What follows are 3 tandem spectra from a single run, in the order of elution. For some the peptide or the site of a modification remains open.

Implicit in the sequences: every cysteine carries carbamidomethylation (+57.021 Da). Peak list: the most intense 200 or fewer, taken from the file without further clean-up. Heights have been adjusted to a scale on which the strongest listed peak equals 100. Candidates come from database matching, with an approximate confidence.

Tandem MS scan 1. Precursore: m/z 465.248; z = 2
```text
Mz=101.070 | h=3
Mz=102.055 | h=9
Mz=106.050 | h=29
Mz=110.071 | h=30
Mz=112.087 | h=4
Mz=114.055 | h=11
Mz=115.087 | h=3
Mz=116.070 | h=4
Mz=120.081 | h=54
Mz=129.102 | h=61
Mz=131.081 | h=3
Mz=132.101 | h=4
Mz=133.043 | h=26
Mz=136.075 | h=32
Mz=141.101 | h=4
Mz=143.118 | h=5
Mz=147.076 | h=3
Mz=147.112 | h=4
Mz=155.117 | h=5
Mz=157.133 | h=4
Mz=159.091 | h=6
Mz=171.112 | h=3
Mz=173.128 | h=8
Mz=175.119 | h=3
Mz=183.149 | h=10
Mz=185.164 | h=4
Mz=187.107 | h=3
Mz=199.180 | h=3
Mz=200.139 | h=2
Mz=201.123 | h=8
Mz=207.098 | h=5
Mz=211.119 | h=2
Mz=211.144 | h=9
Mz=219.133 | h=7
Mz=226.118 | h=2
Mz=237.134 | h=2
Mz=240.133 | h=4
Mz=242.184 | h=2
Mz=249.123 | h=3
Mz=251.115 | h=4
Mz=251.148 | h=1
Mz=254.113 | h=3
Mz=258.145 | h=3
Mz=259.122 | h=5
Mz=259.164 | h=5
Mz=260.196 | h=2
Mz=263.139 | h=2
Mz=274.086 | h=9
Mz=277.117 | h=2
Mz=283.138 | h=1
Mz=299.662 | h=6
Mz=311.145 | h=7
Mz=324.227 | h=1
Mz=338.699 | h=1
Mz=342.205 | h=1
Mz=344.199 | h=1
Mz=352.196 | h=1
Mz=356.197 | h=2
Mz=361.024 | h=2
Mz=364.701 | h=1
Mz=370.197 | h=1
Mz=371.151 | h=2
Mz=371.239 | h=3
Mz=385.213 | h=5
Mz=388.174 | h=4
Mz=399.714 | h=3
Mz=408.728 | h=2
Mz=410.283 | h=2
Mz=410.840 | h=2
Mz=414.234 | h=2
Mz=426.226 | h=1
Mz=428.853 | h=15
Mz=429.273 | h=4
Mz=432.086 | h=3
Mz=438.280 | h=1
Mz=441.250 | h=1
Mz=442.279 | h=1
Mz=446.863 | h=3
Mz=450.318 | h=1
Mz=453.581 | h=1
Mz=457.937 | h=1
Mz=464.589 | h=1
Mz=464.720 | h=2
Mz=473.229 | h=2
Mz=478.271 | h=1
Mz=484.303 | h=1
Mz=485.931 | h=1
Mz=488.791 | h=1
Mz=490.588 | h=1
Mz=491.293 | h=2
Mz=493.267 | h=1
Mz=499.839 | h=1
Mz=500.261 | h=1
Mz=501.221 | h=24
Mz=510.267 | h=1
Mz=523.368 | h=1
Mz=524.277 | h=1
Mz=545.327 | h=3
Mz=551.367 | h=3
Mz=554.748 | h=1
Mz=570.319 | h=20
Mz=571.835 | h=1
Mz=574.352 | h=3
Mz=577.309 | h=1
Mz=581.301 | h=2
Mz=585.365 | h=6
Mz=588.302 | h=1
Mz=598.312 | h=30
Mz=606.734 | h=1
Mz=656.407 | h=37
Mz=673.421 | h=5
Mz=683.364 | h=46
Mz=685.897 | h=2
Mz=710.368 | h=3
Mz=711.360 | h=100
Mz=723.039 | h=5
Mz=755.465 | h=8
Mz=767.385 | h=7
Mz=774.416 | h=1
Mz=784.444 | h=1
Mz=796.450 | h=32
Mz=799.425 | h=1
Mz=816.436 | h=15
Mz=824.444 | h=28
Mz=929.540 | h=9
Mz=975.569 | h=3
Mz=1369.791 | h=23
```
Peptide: [Acetyl]-ACARPLIS (0.95)
Bonds covered: 6 of 7
Protein: Large ribosomal subunit protein uL4 (Rpl4, Q9D8E6)
Fragment assignments: 711.360 b6, 683.364 a6, 656.407 y6, 796.450 a7, 106.050 y1, 824.444 b7, 133.043 C(cam) immonium, 501.221 b4, 816.436 y7, 114.055 b1, 274.086 b2, 201.123 y2-18, 219.133 y2, 585.365 y5, 112.087 R-17 immonium, 251.115 b4^2, 388.174 int. CAR, 429.273 y4, 399.714 y7-18^2, 473.229 a4, 408.728 y7^2, 799.425 y7-17, 324.227 int. PLI, 438.280 int. ARPL

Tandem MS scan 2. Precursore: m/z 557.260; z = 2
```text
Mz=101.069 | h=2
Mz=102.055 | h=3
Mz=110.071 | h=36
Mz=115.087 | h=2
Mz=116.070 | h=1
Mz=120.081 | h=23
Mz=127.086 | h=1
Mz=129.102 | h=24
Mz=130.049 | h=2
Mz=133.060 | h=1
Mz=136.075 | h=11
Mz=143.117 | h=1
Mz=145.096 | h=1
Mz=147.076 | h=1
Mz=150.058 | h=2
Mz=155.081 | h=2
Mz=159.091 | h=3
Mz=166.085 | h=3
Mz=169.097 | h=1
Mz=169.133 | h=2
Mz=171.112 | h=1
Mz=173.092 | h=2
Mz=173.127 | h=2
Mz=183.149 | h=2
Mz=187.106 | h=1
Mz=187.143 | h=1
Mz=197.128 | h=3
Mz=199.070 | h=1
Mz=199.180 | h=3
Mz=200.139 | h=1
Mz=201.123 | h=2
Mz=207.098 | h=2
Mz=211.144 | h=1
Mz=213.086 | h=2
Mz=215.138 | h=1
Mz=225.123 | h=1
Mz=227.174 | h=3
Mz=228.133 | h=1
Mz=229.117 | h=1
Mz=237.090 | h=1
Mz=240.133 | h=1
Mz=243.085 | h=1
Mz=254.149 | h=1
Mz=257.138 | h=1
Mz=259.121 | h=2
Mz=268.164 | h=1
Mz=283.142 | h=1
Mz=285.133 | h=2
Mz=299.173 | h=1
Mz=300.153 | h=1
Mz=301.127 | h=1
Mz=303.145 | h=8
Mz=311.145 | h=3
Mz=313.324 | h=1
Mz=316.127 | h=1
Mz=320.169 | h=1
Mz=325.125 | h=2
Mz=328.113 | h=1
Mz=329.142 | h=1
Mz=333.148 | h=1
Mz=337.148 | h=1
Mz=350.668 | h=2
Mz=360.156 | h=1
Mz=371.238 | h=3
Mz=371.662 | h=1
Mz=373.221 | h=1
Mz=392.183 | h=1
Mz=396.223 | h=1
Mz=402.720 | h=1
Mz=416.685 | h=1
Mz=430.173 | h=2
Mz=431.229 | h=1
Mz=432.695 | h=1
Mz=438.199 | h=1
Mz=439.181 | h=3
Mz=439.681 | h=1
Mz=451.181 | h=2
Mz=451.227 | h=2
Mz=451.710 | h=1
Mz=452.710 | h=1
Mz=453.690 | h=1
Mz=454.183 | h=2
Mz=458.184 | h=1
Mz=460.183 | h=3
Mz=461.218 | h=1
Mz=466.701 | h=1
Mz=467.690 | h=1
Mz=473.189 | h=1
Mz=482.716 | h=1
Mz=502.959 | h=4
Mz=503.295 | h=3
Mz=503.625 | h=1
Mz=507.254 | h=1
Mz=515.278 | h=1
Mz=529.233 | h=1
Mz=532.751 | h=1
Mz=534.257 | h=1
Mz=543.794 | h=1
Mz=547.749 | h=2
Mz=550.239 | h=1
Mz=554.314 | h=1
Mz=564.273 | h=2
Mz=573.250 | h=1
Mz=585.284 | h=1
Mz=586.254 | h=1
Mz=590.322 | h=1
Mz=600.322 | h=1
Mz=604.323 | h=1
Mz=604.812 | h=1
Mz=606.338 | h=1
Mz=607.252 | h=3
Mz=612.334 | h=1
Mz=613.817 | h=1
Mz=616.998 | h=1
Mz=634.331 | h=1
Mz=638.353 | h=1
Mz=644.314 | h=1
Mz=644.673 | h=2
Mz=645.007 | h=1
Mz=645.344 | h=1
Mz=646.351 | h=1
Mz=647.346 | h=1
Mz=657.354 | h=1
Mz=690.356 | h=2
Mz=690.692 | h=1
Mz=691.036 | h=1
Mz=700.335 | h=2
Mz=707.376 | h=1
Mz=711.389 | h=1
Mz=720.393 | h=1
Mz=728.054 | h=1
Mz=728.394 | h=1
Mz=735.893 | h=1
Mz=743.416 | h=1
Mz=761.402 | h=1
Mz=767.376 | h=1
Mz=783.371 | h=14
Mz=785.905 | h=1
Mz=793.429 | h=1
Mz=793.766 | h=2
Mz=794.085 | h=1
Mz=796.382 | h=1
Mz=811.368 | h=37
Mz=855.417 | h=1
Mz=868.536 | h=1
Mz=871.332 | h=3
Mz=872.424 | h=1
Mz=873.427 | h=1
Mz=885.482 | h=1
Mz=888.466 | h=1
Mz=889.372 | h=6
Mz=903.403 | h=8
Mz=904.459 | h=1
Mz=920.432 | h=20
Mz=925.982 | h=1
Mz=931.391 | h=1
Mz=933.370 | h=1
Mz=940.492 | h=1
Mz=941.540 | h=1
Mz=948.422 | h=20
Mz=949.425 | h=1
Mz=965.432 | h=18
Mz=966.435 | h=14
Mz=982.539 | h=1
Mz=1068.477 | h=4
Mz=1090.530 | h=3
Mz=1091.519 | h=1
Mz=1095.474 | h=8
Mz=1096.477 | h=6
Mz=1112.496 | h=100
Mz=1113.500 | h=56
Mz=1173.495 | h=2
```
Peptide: no peptide assigned

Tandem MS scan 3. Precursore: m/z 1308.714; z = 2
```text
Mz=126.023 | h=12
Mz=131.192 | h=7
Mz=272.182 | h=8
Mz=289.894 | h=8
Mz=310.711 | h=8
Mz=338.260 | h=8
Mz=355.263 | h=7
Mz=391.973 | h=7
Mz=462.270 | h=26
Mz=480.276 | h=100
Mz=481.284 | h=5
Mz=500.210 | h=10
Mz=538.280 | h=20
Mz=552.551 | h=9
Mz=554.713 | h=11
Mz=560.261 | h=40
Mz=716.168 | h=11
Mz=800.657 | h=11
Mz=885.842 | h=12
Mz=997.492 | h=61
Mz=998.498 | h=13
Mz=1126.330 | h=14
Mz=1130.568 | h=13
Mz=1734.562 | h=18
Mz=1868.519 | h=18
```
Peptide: no confident match

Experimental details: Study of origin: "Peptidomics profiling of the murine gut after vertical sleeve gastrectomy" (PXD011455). The sample was obtained from Mus musculus. Experimental condition: extract: 80% acetonitrile supernatant, HLB solid phase extraction, reduced and alkylated peptides. Digestion protocol: none (no protease). Instrument = Q Exactive.